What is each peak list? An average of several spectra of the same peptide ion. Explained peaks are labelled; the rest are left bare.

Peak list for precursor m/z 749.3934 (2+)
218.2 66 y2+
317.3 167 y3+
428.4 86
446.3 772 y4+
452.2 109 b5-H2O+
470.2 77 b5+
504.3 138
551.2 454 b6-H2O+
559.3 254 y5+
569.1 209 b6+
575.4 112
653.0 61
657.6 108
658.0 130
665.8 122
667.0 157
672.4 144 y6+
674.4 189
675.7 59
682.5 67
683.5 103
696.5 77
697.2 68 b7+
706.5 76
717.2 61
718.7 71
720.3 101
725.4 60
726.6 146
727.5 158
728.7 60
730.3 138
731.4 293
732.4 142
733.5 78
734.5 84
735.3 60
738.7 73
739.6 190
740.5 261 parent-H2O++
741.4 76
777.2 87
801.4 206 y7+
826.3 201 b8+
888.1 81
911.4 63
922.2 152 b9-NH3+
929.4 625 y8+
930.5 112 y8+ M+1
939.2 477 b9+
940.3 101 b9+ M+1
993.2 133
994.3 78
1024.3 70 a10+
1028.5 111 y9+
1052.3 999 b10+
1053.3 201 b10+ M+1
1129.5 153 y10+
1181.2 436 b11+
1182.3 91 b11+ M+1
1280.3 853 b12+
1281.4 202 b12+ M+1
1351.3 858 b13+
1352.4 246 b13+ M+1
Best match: Q(-17.03)GAETVQELLEVAK
Conf.: 0.99
Other possibilities: none found
Molecular formula: C65H108N16O24; Theoretical neutral mass: 1496.7722 Da; Backbone bonds with an ion: 10 of 13

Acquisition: Sample origin: Rattus norvegicus. Ion dissociation was performed by CID. Fragment masses are of low resolution, good to about 0.5 m/z.